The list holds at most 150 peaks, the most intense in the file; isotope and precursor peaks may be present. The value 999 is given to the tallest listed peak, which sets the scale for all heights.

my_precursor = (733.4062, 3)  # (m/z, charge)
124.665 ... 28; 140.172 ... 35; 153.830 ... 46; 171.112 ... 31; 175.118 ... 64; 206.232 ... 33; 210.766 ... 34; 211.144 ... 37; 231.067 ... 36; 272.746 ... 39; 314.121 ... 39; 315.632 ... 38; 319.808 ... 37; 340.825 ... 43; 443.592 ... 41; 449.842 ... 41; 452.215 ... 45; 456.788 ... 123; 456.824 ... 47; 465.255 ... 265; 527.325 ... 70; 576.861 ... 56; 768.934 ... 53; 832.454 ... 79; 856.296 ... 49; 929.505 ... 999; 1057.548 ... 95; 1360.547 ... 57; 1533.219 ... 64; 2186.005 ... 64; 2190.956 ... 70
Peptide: VLQAMVQMGVLVPTGDLTAVR, 60%
Neutral mass: 2197.197 Da
Labelled peaks:
- y1, 175.12
- y8, 832.45
- y9, 929.51
- y9^2, 465.26
- b10, 1057.55
- internal AV, 171.11

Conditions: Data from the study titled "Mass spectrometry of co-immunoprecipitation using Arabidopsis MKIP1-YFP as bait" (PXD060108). Species: Arabidopsis thaliana. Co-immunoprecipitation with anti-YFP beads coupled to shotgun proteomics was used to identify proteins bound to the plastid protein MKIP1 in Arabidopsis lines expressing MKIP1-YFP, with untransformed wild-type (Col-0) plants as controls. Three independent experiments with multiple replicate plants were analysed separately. Conditions of this sample: strain: Col-0; extract: anti-YFP co-immunoprecipitate. Proteolysis was carried out with trypsin. These spectra were measured on Q Exactive. Charge deconvolution was applied to those fragments whose charge was readable.